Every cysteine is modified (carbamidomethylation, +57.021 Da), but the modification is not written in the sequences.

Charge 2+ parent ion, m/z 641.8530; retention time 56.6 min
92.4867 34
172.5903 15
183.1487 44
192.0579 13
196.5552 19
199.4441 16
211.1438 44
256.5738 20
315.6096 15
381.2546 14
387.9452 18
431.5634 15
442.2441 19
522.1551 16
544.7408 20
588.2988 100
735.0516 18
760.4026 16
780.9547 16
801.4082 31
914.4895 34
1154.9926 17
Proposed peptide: unidentified
Observed mass: 1281.691 Da

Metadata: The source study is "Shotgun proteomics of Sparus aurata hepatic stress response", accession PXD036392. The sample is from Sparus aurata. Recorded for this sample: material: liver; trial: net handling; time: 45 days. Protease: trypsin. Data were collected on Q Exactive.